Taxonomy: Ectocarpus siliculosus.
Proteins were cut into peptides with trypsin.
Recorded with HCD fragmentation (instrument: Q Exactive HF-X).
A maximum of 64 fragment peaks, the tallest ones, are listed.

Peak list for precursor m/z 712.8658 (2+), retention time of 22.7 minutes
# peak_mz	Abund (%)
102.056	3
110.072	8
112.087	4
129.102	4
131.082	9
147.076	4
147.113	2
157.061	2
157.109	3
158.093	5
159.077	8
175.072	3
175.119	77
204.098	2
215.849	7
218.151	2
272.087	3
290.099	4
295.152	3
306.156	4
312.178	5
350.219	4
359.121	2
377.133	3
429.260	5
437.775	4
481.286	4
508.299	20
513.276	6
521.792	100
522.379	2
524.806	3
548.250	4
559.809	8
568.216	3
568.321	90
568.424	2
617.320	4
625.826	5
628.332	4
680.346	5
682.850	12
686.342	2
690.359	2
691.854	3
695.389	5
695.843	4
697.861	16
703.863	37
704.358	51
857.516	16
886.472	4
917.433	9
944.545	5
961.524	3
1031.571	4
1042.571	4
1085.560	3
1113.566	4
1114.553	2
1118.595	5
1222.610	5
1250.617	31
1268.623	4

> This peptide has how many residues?
Number of residues: 13.

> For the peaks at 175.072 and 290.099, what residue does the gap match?
The gap comes to 115.027. The residue that fits is aspartate (D), residue mass 115.027.

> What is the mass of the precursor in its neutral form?
The m/z less the proton mass (1.00728), all multiplied by 2, is 1423.717 Da.

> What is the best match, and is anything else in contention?
1. SSDSSSPLRPVHR (prob. 99%)

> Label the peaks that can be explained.
* 110.072 = Imm-H
* 112.087 = Imm-R-NH3
* 147.076 = a2
* 157.061 = b2-H2O
* 157.109 = y1-H2O
* 158.093 = y1-NH3
* 175.072 = b2
* 175.119 = y1
* 272.087 = b3-H2O
* 290.099 = b3
* 295.152 = y2-NH3
* 312.178 = y2
* 359.121 = b4-H2O
* 377.133 = b4
* 429.260 = y7-NH3^2
* 437.775 = y7^2
* 481.286 = y8^2
* 508.299 = y4
* 524.806 = y9^2
* 559.809 = y10-NH3^2
* 568.321 = y10^2
* 617.320 = y11-NH3^2
* 703.863 = precursor-H2O^2
* 704.358 = precursor-NH3^2
* 857.516 = y7-NH3
* 917.433 = b9
* 944.545 = y8-NH3
* 1031.571 = y9-NH3
* 1085.560 = a11
* 1113.566 = b11
* 1118.595 = y10-NH3
* 1250.617 = b12